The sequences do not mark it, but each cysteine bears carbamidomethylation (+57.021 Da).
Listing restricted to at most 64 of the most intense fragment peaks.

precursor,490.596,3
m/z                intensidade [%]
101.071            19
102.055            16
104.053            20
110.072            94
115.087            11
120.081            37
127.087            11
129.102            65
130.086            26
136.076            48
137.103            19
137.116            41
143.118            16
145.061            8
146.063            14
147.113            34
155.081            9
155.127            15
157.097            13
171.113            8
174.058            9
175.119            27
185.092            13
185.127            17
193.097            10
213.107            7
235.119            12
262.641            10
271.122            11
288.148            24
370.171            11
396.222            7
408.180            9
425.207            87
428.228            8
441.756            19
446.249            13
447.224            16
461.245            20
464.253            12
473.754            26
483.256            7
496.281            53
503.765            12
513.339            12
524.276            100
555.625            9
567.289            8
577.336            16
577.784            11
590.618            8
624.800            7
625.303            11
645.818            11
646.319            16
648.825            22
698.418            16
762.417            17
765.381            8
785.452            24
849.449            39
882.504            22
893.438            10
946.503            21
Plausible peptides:
#1 MRHVPSGQIM(+15.99)AVK | 99%
Calculated monoisotopic mass: 1468.7643 Da
Bonds covered: 9 of 12
Protein match: Dual specificity mitogen-activated protein kinase kinase 6 (MAP2K6, P52564)
Position in protein: 70-82
Protein's organism: Homo sapiens
Observed mass: 1468.766 Da
Stretches of unproven order: M1-R2, M10-V12
Peak identities: {"147.113": "y1", "464.253": "y4", "577.336": "y5", "762.417": "y7", "849.449": "y8", "946.503": "y9", "473.754": "y9^2", "288.148": "b2", "425.207": "b3", "213.107": "b3^2", "524.276": "b4", "262.641": "b4^2", "765.381": "b7", "893.438": "b8", "447.224": "b8^2", "503.765": "b9^2", "129.102": "y1-18", "130.086": "y1-17", "513.339": "y5-64", "698.418": "y7-64", "785.452": "y8-64", "882.504": "y9-64", "441.756": "y9-64^2", "271.122": "b2-17", "408.180": "b3-17", "496.281": "a4", "143.118": "int(AV-28)", "145.061": "int(SG)", "157.097": "int(PS-28)", "171.113": "int(AV)", "185.092": "int(PS)", "370.171": "int(PSGQ)", "483.256": "int(PSGQI)", "101.071": "Imm-Q", "104.053": "Imm-M", "110.072": "Imm-H"}

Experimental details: In terms of species, the sample is from Homo sapiens. Cleaved with trypsin. Acquired with HCD fragmentation.